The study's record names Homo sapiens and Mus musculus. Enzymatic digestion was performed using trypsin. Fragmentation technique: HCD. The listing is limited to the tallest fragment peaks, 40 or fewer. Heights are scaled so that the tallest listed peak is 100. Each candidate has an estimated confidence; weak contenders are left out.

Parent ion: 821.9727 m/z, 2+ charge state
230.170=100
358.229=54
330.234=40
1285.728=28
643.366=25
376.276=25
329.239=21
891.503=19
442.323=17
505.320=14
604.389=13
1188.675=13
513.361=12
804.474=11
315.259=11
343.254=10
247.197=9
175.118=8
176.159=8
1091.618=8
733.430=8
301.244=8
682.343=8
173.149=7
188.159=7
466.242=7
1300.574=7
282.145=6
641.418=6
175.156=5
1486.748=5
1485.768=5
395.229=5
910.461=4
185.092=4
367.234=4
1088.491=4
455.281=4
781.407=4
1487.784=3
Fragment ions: 376.276: y1+ +K[TMT6plex] | 505.320: y2+ +E | 604.389: y3+ +V | 733.430: y4+ +E | 804.474: y5+ +A | 891.503: y6+ +S | 1091.618: y8+ +SI | 1188.675: y9+ +P | 1285.728: y10+ +P | 643.366: y10++ | 358.229: b1+ +[TMT6plex]-Q | 455.281: b2+ +P | 330.234: a1+ | 185.092: int(PS) | 282.145: int(PPS) | 395.229: int(PPSI) | 230.170: intact tag
Interpretation: [TMT6plex]-QPPSISAEVEK[TMT6plex] (firm)
Modified residues: a TMT 6/10/11-plex tag on the N-terminus and a TMT 6/10/11-plex tag on K11
Monoisotopic mass: 1641.9343 Da
Explained intensity: 68%
Bond coverage: 9 of 10
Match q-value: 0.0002
Measured neutral mass: 1641.931 Da
Order not fixed by the main ion series: S4-I5